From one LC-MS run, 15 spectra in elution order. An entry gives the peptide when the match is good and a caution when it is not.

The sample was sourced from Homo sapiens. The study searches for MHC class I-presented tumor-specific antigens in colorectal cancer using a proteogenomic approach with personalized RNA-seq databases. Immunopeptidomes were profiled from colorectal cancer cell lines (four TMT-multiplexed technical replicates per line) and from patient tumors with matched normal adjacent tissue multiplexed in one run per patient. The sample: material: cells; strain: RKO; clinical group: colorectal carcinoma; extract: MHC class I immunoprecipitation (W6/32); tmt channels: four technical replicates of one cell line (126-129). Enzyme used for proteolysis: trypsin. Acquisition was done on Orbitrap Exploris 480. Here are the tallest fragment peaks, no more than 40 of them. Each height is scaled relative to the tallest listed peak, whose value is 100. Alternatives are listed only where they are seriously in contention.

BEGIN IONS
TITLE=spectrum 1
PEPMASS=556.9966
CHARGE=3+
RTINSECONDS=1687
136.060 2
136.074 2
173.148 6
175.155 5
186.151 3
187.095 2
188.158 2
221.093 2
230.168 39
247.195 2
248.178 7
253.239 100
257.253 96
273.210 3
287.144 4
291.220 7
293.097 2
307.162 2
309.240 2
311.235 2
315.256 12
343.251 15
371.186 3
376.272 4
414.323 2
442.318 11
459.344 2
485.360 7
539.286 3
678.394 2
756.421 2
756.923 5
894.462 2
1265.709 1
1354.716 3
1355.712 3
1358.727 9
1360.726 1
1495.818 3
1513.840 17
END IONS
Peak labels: {"tag ion": 230.168, "y1": 376.272, "y4": 678.394, "y6": 894.462}
Peptide call: [TMT6plex]-TSK[TMT6plex]SESSQK[TMT6plex] - uncertain, 50%
Precursor neutral mass: 1667.968 Da

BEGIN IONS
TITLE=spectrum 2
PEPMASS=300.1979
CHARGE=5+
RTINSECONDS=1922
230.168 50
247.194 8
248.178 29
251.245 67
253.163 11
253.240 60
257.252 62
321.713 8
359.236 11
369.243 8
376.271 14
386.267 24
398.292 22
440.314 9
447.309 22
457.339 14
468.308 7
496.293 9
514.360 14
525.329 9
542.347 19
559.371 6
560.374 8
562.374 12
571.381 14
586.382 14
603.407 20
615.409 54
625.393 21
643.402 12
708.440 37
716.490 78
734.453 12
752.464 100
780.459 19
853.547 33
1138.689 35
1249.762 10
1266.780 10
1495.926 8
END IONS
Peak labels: {"tag ion": 230.168, "y1": 376.271, "b1": 386.267, "y2": 447.309, "a2": 457.339, "b2-NH3": 468.308, "a3": 514.360, "b7++": 525.329, "y3-NH3": 586.382, "y3": 603.407, "a4": 615.409, "b4-H2O": 625.393, "b4": 643.402, "y4": 716.490, "a5": 752.464, "b5": 780.459, "y5": 853.547}
Peptide call: [TMT6plex]-RVGTHIRAK[TMT6plex] at M+1 - secure, 99%
Precursor neutral mass: 1495.953 Da (M+1 peak)

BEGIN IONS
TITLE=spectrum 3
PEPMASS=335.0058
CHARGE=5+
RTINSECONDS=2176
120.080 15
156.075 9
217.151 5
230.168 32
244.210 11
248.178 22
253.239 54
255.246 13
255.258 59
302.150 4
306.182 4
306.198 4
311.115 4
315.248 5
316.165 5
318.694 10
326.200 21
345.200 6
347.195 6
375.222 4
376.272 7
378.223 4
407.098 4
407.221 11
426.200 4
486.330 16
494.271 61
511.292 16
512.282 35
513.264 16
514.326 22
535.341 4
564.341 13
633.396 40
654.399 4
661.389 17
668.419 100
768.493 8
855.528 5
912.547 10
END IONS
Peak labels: {"Imm-F": 120.080, "tag ion": 230.168, "internal FPG": 302.150, "b7+++": 347.195, "y1": 376.272, "a2": 486.330, "b2": 514.326, "a3": 633.396, "b3": 661.389, "y4": 768.493, "y5": 855.528, "y6": 912.547}
Peptide call: [TMT6plex]-RQFPGSHRVK[TMT6plex] at M+1 - probable, 85%
Precursor neutral mass: 1669.993 Da (M+1 peak)

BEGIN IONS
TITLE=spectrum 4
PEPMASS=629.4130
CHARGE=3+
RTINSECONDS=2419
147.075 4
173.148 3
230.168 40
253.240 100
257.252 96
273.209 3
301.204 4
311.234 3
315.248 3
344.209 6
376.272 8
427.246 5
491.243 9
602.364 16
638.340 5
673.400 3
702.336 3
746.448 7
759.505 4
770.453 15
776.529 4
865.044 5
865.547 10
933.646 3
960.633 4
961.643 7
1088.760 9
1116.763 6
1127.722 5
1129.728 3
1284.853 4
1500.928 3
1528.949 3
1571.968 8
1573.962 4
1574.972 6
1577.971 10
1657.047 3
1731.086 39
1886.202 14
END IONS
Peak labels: {"tag ion": 230.168, "a1": 273.209, "b1": 301.204, "y1": 376.272, "y3": 602.364, "y4": 673.400, "b3": 759.505, "y5": 770.453, "a4": 1088.760, "b4": 1116.763, "b6": 1284.853, "parent": 1886.202}
Peptide call: [TMT6plex]-ATK[TMT6plex]K[TMT6plex]PAPEK[TMT6plex] - probable, 90%
Precursor mass error: -0.0 ppm
Precursor neutral mass: 1885.217 Da
Peptide ends: one end was not made by the enzyme

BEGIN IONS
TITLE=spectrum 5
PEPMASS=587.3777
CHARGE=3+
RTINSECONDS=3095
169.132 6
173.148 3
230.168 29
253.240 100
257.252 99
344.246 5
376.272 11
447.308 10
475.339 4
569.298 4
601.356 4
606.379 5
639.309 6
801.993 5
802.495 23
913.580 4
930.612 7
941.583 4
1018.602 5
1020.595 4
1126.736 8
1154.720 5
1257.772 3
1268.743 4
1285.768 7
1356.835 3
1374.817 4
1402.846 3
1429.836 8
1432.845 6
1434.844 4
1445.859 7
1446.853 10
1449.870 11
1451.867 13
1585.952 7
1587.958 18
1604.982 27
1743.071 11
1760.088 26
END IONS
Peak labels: {"tag ion": 230.168, "y1": 376.272, "y2": 475.339, "b3": 601.356, "y3": 606.379, "y5": 802.495, "b4-NH3": 941.583, "a6": 1126.736, "b6": 1154.720, "a7": 1257.772, "b7-NH3": 1268.743, "b7": 1285.768, "y8-H2O": 1356.835, "parent": 1760.088}
Peptide call: [TMT6plex]-RSQK[TMT6plex]PVMVK[TMT6plex] - probable, 90%
Precursor mass error: +0.1 ppm
Precursor neutral mass: 1759.111 Da
Peptide ends: one end was not made by the enzyme

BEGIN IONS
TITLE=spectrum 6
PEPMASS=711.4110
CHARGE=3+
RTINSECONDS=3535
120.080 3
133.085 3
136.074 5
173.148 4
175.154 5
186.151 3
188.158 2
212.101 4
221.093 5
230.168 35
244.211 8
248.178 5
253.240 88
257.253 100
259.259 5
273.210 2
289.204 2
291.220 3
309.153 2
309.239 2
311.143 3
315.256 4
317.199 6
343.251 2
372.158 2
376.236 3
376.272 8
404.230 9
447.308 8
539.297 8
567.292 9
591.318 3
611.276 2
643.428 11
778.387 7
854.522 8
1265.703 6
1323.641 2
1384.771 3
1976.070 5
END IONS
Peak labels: {"tag ion": 230.168, "a1": 315.256, "b1": 343.251, "y1": 376.272, "y2": 447.308, "b10": 1384.771}
Peptide call: [TMT6plex]-LGGPEAAK[TMT6plex]SDETAAK[TMT6plex] - uncertain, 50%
Precursor neutral mass: 2131.211 Da

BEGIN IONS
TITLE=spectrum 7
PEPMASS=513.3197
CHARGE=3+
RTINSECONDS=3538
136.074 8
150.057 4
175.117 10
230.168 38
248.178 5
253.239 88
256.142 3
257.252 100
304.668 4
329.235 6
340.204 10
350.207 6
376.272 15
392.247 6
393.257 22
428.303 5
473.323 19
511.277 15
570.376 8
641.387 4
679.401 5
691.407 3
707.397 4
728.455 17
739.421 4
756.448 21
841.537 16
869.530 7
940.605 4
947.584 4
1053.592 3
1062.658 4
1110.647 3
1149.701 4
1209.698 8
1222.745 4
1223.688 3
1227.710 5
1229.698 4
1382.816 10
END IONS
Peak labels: {"Imm-Y": 136.074, "y1": 175.117, "tag ion": 230.168, "b1": 329.235, "b2": 428.303, "y7": 947.584, "b6": 1062.658, "y8": 1110.647, "b7": 1149.701, "y9": 1209.698}
Peptide call: [TMT6plex]-VVYGGK[TMT6plex]STIR - probable, 85%
Precursor mass error: -1.4 ppm
Precursor neutral mass: 1536.937 Da
Peptide ends: one end was not made by the enzyme

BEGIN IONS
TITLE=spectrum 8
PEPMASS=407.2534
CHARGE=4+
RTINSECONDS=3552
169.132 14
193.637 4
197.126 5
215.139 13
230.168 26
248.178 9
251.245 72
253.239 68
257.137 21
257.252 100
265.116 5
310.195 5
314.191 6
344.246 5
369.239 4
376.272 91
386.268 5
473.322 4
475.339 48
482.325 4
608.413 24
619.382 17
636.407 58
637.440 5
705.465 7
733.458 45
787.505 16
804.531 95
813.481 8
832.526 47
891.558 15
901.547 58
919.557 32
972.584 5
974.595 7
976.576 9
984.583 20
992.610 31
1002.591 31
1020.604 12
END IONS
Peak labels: {"internal PV-CO": 169.132, "b1++": 193.637, "internal PV": 197.126, "tag ion": 230.168, "b3-NH3++": 310.195, "y1": 376.272, "b1": 386.268, "y2": 475.339, "b2-NH3": 482.325, "a3": 608.413, "b3-NH3": 619.382, "b3": 636.407, "a4": 705.465, "b4": 733.458, "a5": 804.531, "b5": 832.526, "a6": 891.558, "b6-H2O": 901.547, "b6": 919.557, "a7": 992.610, "b7-H2O": 1002.591, "b7": 1020.604}
Peptide call: [TMT6plex]-RIHPVSTMVK[TMT6plex] - secure, 99%
Precursor mass error: -0.5 ppm
Precursor neutral mass: 1624.984 Da
Peptide ends: one end was not made by the enzyme

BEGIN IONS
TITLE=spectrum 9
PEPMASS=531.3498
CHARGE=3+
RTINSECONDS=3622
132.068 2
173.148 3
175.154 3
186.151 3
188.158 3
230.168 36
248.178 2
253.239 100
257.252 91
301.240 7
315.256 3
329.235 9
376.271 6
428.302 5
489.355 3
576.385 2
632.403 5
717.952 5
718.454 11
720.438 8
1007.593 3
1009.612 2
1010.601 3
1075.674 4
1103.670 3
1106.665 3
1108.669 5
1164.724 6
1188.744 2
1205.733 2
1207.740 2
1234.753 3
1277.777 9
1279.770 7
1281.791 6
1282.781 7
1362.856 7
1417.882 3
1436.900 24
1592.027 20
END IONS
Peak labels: {"tag ion": 230.168, "a1": 301.240, "b1": 329.235, "y1": 376.271, "b2": 428.302, "y2": 489.355, "y3": 576.385, "y8++": 632.403, "y5": 720.438, "a7": 1075.674, "b7": 1103.670, "y7": 1164.724, "parent": 1592.027}
Peptide call: [TMT6plex]-VVSK[TMT6plex]SGSLK[TMT6plex] - probable, 90%
Precursor mass error: -0.1 ppm
Precursor neutral mass: 1591.028 Da
Peptide ends: one end was not made by the enzyme

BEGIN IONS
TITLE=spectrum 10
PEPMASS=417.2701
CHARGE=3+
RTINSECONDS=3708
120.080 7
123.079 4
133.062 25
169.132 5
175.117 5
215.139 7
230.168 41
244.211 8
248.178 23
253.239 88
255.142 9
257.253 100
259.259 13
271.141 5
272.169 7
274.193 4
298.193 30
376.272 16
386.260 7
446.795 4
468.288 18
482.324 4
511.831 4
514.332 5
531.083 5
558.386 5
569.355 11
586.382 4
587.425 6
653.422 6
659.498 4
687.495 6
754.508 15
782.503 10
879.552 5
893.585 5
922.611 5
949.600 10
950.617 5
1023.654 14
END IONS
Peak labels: {"y1": 175.117, "tag ion": 230.168, "y2-NH3": 255.142, "y2": 272.169, "y4": 468.288, "b2-NH3": 482.324, "a3": 558.386, "b3-NH3": 569.355, "b3": 586.382, "a5": 754.508, "b5": 782.503, "b6": 879.552}
Peptide call: [TMT6plex]-RLSPVPVPR - probable, 85%
Precursor mass error: +1.2 ppm
Precursor neutral mass: 1248.788 Da
Peptide ends: one end was not made by the enzyme

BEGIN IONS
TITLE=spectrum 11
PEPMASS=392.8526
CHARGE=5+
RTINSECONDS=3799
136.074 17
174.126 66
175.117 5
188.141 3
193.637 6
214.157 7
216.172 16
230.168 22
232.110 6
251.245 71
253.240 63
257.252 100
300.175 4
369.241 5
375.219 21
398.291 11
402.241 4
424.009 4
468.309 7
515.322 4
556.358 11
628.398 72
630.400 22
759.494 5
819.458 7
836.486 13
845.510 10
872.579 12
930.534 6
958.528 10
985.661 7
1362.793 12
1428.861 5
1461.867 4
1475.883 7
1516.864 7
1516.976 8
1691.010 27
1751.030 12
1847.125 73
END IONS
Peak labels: no assignments
Peptide call: unknown
Precursor neutral mass: 1959.227 Da

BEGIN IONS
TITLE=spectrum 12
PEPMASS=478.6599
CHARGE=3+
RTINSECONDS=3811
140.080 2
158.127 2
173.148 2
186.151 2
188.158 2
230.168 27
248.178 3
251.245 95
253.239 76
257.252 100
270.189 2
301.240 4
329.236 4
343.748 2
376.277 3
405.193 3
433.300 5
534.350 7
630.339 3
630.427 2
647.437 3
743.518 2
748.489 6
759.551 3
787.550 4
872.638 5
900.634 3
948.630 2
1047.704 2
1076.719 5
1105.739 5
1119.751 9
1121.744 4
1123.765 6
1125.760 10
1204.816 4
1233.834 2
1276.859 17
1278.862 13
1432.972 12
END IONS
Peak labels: {"a1": 301.240, "b1": 329.236, "b2++": 343.748, "y1": 376.277, "y2": 433.300, "y3": 534.350, "y4": 647.437, "y5": 748.489, "a3": 759.551, "b3": 787.550, "a4": 872.638, "b4": 900.634, "y6": 1105.739}
Peptide call: [TMT6plex]-VK[TMT6plex]TLTGK[TMT6plex] - probable, 90%
Precursor mass error: -0.5 ppm
Precursor neutral mass: 1432.958 Da
Peptide ends: one end was not made by the enzyme

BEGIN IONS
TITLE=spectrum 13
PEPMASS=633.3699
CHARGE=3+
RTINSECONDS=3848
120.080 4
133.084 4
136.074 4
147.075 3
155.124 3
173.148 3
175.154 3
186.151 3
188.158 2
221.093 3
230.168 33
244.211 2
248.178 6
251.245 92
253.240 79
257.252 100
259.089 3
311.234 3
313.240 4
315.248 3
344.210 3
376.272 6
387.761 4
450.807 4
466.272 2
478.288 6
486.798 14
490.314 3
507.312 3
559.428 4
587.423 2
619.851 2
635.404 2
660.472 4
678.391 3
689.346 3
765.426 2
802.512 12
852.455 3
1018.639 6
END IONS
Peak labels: {"Imm-F": 120.080, "tag ion": 230.168, "y1": 376.272, "y2": 490.314, "a1": 559.428, "b1": 587.423, "a2": 660.472, "y4": 678.391, "y5": 765.426, "b3": 802.512, "y6": 852.455}
Peptide call: [TMT6plex]-K[TMT6plex]TNPFSSSTNK[TMT6plex] - probable, 90%
Precursor mass error: +0.1 ppm
Precursor neutral mass: 1897.088 Da
Peptide ends: one end was not made by the enzyme

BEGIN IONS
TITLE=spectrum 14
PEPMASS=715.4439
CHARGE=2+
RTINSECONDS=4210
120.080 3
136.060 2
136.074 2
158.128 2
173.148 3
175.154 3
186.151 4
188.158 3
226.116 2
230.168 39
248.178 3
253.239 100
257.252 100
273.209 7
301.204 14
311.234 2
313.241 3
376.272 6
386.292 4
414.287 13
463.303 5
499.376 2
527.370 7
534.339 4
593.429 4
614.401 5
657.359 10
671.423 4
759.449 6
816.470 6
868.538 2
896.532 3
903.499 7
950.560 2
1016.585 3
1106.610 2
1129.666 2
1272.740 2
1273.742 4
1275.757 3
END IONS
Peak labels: {"tag ion": 230.168, "a1": 273.209, "b1": 301.204, "y1": 376.272, "a2": 386.292, "b2": 414.287, "y2": 463.303, "a3": 499.376, "b3": 527.370, "y3": 534.339, "b4": 614.401, "b5": 671.423, "y5": 759.449, "y6": 816.470, "a7": 868.538, "b7": 896.532, "y7": 903.499, "y8": 1016.585, "y9": 1129.666}
Peptide call: [TMT6plex]-ALLSGPQASK[TMT6plex] - secure, 99%
Precursor mass error: +1.8 ppm
Precursor neutral mass: 1428.873 Da
Peptide ends: one end was not made by the enzyme

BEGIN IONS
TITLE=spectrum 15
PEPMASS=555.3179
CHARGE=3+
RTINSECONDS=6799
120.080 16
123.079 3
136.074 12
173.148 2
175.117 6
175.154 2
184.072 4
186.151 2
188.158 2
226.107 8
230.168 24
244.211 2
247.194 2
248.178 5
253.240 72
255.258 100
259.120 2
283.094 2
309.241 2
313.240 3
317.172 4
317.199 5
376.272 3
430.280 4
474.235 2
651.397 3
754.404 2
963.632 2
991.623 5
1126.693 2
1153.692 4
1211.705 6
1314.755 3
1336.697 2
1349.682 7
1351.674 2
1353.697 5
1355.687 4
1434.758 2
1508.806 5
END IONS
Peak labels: {"Imm-F": 120.080, "Imm-Y": 136.074, "y1": 175.117, "tag ion": 230.168, "b1": 317.199, "b2": 430.280, "a5": 963.632, "b5": 991.623, "b7": 1211.705}
Peptide call: [TMT6plex]-SLFGK[TMT6plex]YGMFR - favoured, 75%
Precursor neutral mass: 1662.932 Da